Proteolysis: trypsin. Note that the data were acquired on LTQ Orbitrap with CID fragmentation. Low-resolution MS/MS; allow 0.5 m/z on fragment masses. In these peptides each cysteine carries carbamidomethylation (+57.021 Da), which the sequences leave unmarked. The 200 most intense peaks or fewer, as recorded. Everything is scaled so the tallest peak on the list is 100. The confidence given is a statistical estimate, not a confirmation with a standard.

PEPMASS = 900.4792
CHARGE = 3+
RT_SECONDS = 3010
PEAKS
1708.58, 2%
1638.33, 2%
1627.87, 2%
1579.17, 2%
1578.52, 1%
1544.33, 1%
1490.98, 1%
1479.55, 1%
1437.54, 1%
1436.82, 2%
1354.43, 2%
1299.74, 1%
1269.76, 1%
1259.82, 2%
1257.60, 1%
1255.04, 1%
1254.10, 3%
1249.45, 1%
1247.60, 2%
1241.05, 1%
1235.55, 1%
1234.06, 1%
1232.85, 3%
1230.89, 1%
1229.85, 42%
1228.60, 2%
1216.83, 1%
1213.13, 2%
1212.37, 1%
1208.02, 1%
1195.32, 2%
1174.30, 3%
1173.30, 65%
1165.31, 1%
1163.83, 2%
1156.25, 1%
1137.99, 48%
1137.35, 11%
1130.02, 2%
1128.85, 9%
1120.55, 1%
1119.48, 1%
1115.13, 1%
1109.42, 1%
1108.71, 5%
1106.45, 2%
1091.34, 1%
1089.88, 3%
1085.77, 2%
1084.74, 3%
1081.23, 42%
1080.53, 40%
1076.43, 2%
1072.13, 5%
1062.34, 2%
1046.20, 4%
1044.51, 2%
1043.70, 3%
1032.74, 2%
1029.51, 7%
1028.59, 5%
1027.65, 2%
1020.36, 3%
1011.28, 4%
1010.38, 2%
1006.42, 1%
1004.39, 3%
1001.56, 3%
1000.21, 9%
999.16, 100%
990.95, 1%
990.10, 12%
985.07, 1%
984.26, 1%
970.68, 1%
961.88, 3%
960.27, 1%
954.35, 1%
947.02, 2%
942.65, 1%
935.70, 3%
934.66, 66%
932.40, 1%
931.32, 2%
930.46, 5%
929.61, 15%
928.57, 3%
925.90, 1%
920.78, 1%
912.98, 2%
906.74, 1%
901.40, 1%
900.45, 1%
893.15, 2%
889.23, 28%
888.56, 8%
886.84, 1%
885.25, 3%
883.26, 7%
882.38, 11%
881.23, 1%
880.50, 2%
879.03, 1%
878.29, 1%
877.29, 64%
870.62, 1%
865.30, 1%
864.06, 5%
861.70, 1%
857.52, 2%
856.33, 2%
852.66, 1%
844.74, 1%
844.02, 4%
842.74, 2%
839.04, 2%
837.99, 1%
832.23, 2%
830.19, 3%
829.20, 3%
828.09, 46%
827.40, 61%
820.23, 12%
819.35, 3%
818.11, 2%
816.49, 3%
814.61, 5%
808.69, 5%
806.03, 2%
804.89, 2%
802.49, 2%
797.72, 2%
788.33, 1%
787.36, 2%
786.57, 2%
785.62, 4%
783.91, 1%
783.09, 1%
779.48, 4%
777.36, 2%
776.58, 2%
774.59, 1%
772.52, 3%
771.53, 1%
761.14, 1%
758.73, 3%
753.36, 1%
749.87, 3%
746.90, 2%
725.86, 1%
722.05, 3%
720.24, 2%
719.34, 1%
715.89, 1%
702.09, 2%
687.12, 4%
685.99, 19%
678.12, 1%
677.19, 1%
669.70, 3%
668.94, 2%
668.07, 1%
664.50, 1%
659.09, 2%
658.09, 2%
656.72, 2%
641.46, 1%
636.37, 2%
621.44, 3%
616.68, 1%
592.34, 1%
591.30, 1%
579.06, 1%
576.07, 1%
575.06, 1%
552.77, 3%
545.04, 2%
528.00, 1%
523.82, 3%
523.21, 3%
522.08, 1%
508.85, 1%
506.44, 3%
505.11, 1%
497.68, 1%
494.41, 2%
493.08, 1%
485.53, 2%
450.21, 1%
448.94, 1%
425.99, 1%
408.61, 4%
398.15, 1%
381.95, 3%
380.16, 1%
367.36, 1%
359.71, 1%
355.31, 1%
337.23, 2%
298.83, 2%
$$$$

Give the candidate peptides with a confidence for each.
* QLLANYEDVPNNLIGAIVESNRTR [99%]

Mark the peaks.
999.16 = y18 2+, 934.66 = y17 2+, 1173.30 = y21 2+, 877.29 = y16 2+, 827.40 = y15 2+, 1137.99 = y20 2+, 828.09 = b15 2+, 1229.85 = y22 2+, 1080.53 = y19 2+, 929.61 = b8-H2O, 990.10 = y18-H2O 2+, 820.23 = y22 3+, 1128.85 = y20-H2O 2+, 1029.51 = b9-NH3, 722.05 = y13 2+

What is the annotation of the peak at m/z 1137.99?
The signal at m/z 1137.99 corresponds to y20 2+, namely the last 20 residues (NYEDVPNNLIGAIVESNRTR), charge 2+.

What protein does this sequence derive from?
UDP-glucose 6-dehydrogenase (C8U37_10235, A0A2T5IQ34), residues 261 to 284.

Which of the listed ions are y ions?
y13, y15, y16, y17, y18, y19, y20, y21 and y22.